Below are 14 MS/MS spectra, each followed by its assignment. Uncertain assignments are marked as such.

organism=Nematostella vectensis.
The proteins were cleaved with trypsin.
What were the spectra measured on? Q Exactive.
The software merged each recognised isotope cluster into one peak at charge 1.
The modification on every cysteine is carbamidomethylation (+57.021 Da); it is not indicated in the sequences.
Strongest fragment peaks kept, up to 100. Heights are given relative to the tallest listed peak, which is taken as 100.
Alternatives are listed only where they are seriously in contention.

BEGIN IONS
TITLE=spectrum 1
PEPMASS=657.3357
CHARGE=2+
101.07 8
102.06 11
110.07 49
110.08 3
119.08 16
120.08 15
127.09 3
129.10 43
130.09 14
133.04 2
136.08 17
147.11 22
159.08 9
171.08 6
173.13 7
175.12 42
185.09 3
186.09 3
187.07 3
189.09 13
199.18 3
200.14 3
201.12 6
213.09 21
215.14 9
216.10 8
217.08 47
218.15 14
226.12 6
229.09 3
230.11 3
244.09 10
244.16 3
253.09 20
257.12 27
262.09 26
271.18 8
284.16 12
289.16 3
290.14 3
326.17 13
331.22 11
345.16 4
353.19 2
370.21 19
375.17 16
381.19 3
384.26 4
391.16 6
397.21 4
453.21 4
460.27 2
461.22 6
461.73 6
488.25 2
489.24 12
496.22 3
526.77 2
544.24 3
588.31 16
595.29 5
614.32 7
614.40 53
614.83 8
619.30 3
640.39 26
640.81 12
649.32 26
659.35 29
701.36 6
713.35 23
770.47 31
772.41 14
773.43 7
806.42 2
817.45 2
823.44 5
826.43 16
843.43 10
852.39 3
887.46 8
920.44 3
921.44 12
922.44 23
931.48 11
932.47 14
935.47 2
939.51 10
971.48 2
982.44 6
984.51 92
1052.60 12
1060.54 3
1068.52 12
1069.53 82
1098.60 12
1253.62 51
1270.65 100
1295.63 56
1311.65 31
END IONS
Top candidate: SELPDIAVAENR
Assignment confidence: 0.75
Ions assigned: 984.51 -> y9; 217.08 -> b2; 175.12 -> y1; 659.35 -> y6; 588.31 -> y5; 189.09 -> a2; 489.24 -> y4; 102.06 -> imm E; 887.46 -> y8; 289.16 -> y2

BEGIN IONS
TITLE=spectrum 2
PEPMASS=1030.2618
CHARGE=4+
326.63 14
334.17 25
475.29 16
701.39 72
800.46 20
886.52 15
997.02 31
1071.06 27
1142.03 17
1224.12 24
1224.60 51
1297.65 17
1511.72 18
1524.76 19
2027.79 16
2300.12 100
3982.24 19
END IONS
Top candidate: GYLVGDKITYADIDFFCFFNGFINSGKLDVPEQLSK
Assignment confidence: 0.60
Ions assigned: 2300.12 -> y20; 701.39 -> y6; 997.02 -> y18++; 334.17 -> b3; 1224.12 -> y21++; 800.46 -> y7; 1524.76 -> b14; 1297.65 -> y22++; 475.29 -> y4

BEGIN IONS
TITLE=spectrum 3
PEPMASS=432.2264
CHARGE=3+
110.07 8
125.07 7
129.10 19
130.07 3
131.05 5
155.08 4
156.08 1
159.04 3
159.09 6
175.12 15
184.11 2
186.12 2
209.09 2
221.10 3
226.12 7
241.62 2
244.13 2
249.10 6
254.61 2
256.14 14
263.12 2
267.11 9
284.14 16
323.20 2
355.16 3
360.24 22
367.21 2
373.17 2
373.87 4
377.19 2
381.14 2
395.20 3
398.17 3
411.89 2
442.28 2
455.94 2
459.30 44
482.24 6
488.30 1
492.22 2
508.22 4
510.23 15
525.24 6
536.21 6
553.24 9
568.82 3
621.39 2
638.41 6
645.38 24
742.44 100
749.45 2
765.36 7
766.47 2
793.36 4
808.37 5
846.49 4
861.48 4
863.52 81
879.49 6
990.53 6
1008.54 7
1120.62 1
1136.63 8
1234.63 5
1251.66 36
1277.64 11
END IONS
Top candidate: unknown

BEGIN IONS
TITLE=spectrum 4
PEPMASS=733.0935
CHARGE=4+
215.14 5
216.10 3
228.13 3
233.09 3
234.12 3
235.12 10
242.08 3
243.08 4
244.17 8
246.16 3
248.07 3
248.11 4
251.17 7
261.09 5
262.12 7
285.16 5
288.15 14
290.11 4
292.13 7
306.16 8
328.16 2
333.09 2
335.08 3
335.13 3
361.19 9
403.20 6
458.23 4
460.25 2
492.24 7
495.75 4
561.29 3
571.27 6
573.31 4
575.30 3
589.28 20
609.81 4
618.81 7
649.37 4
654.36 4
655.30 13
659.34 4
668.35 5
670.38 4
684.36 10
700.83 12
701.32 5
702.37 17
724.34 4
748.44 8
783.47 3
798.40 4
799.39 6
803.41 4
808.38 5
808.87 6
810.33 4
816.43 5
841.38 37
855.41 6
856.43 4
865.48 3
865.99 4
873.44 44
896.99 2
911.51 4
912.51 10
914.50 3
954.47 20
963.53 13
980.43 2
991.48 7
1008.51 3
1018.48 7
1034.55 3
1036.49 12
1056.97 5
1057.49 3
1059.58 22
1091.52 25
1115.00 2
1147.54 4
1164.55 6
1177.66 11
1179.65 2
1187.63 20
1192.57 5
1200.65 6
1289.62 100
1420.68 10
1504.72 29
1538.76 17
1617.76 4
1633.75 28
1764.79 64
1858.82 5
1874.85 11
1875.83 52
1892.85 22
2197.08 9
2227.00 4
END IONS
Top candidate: unknown

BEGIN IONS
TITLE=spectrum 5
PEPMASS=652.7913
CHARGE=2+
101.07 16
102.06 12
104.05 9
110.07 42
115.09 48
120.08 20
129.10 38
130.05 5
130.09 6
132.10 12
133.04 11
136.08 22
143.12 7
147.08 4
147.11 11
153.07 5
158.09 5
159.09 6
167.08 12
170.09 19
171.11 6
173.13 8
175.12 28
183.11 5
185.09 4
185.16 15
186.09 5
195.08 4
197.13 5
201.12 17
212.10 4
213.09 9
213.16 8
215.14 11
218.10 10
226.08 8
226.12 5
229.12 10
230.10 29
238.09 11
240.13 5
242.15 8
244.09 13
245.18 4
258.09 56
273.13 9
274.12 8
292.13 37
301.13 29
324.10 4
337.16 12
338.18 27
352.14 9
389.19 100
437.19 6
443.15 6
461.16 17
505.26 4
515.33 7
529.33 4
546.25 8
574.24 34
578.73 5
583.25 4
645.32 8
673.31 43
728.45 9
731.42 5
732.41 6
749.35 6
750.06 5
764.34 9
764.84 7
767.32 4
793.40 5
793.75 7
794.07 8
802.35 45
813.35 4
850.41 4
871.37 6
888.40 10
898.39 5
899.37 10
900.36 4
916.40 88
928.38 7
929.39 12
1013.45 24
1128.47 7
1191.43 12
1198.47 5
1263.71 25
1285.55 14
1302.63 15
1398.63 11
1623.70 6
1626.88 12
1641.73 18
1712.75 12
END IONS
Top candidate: no confident match

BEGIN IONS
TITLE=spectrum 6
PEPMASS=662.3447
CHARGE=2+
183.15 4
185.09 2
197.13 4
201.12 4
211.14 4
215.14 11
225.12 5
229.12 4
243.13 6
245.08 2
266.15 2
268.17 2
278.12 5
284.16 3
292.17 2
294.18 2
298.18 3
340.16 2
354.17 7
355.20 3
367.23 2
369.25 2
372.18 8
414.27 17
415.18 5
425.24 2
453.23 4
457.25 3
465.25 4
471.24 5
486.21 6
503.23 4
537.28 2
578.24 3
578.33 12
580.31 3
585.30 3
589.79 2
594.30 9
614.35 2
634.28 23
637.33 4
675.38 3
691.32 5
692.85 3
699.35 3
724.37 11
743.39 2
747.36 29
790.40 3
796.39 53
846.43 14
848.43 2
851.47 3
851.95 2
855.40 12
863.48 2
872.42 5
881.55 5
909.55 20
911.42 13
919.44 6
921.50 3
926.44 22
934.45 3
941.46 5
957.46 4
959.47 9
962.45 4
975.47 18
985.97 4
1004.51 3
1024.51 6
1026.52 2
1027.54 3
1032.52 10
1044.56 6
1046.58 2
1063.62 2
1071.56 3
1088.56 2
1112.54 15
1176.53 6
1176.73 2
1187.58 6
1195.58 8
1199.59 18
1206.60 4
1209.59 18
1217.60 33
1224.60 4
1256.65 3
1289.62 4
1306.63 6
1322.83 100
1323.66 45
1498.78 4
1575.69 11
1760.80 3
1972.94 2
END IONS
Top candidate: no reliable match

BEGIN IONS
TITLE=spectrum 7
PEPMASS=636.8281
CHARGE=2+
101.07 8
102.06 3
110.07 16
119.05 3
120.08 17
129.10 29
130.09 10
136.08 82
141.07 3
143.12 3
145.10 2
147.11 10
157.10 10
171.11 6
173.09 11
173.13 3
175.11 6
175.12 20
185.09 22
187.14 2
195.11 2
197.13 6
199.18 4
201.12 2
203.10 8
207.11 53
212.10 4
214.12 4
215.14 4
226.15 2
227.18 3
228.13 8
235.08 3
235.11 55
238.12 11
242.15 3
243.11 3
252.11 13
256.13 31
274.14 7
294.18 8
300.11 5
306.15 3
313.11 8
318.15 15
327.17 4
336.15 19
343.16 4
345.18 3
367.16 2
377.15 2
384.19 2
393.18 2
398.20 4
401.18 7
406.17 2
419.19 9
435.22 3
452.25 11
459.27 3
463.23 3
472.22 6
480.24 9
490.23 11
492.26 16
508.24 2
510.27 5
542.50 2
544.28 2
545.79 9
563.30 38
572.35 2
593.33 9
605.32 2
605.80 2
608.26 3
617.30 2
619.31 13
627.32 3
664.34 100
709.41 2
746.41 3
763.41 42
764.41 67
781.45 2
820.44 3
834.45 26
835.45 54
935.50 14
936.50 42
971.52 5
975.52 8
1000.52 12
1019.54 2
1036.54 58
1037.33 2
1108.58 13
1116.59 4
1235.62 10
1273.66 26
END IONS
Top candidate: not identified

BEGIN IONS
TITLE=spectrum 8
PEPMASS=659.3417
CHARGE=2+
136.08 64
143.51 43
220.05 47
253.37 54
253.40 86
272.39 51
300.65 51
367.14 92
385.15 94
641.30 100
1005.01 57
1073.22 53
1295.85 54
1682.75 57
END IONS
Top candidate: unidentified

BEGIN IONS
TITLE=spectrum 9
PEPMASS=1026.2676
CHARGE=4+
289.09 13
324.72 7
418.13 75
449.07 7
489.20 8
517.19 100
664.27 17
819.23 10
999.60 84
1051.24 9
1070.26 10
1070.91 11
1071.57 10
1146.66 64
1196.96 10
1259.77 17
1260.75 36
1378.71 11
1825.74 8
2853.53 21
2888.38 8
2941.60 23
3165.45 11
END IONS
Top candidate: [Acetyl]-MDEVFCAGPISPCIVVHGGASSLSESIIFPMLINGVKK
Assignment confidence: 0.60
Ions assigned: 517.19 -> b4; 999.60 -> y9; 418.13 -> b3; 1146.66 -> y10; 2853.53 -> y27; 1259.77 -> y11; 664.27 -> b5; 289.09 -> b2; 489.20 -> a4

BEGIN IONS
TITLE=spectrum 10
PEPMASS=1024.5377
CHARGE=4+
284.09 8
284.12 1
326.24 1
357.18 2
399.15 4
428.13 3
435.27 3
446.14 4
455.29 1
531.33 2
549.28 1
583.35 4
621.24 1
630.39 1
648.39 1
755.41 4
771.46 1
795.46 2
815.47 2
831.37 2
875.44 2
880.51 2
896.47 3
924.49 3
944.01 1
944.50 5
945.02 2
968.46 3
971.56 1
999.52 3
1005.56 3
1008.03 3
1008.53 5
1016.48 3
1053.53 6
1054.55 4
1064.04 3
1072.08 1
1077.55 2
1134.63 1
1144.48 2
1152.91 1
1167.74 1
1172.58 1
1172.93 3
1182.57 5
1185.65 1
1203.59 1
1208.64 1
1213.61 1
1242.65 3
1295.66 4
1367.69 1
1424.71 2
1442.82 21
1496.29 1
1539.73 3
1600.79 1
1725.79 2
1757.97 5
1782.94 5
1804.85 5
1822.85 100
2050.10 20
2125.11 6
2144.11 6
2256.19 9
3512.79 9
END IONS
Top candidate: LIVEQPTDPLTCMIDILQQEESVPQIVIHGPPGSGKR
Assignment confidence: 0.90
Mods: only the fixed ones | Backbone bonds with an ion: 15 of 36 | Protein's organism: Nematostella vectensis
Ions assigned: 1442.82 -> y14; 3512.79 -> y32; 2256.19 -> y21; 2125.11 -> y20-H2O; 1757.97 -> y17; 1008.53 -> y19++ iso1; 583.35 -> b5; 755.41 -> y8; 1008.03 -> y19++; 999.52 -> y19-NH3++; 1242.65 -> y23++; 896.47 -> b8; 1005.56 -> y10; 875.44 -> y9-NH3; 357.18 -> internal VEQ; 1072.08 -> y20++; 771.46 -> y15++; 944.01 -> y18++; 1367.69 -> b12; 455.29 -> b4; 326.24 -> b3

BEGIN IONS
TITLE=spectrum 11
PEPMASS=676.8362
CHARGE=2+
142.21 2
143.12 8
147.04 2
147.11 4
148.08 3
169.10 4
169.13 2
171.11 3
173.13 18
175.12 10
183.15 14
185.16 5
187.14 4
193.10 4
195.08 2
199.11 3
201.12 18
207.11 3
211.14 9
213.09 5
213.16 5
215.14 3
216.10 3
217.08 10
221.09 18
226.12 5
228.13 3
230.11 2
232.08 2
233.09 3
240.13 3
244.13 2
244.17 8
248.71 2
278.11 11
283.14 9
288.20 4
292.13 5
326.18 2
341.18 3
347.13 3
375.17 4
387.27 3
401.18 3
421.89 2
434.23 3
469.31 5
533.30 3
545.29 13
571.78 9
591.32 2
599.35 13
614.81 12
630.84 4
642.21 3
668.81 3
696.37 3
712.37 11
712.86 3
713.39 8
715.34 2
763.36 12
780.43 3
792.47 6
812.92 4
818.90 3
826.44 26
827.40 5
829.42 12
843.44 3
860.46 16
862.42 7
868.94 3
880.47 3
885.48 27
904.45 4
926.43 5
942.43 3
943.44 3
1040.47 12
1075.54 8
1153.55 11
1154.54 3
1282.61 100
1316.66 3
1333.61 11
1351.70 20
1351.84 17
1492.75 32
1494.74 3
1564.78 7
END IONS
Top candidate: YNSQFNPDLVR
Assignment confidence: 0.85
Mods: none | Backbone bonds with an ion: 6 of 10 | Protein's organism: Nematostella vectensis
Ions assigned: 860.46 -> y7; 599.35 -> y5; 278.11 -> b2; 175.12 -> y1; 1075.54 -> y9; 713.39 -> y6; 387.27 -> y3; 696.37 -> y6-NH3; 843.44 -> y7-NH3; 347.13 -> b3-H2O

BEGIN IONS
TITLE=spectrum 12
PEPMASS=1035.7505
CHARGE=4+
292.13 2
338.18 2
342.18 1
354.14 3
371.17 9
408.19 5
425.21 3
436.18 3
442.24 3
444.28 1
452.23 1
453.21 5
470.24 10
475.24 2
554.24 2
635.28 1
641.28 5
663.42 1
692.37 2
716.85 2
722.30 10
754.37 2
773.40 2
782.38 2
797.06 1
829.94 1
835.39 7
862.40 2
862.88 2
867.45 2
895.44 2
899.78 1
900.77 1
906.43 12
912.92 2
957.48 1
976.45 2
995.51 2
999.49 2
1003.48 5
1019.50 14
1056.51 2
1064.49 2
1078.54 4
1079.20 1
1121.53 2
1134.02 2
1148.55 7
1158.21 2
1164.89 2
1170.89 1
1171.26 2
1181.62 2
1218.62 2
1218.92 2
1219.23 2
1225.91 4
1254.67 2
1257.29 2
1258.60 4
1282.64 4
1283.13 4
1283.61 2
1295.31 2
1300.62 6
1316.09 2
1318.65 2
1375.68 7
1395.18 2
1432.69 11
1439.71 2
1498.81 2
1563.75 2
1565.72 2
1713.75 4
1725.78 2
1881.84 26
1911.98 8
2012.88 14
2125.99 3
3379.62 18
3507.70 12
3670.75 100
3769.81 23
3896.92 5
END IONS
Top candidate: GGQQVYQFLEDSPKPVVAAIMGTCMGGGLELALSCHYR
Assignment confidence: 0.99
Mods: only the fixed ones | Backbone bonds with an ion: 21 of 37
Ions assigned: 3670.75 -> y33; 1881.84 -> y17; 3769.81 -> y34; 3379.62 -> y31; 1019.50 -> y8; 2012.88 -> y18; 906.43 -> y7; 3507.70 -> y32; 1432.69 -> y13; 470.24 -> b5; 722.30 -> y5; 371.17 -> b4; 1148.55 -> y9; 1375.68 -> y12; 835.39 -> y6; 1300.62 -> y11-H2O; 453.21 -> b5-NH3; 1003.48 -> b9-H2O; 2125.99 -> y19; 442.24 -> a5; 354.14 -> b4-NH3; 1563.75 -> y14; 782.38 -> y14++; 862.40 -> y15++; 716.85 -> y13++; 999.49 -> b19-NH3++; 1257.29 -> y34+++; 1318.65 -> y11; 912.92 -> y16++; 292.13 -> internal YQ; 338.18 -> y2; 475.24 -> y3; 635.28 -> y4; 452.23 -> b5-H2O

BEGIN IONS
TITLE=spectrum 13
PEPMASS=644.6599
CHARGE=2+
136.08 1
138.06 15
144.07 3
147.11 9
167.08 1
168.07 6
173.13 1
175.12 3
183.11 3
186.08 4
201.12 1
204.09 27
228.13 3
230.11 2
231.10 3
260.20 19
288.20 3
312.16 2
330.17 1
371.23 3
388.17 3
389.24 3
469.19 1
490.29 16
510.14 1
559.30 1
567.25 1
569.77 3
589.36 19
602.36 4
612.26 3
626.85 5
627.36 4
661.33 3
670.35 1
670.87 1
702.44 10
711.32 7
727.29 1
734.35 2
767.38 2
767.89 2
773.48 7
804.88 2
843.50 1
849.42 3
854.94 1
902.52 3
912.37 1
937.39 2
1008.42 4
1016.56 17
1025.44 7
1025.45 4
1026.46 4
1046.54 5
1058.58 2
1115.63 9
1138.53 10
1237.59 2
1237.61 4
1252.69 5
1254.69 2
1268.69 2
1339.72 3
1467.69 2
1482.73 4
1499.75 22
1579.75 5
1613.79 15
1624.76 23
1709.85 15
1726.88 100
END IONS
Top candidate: no peptide assigned

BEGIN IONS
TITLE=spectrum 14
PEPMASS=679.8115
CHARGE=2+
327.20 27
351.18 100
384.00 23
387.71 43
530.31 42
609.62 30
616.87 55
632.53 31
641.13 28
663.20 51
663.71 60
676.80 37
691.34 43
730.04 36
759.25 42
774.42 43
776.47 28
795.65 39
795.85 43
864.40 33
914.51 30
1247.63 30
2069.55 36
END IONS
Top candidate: no peptide assigned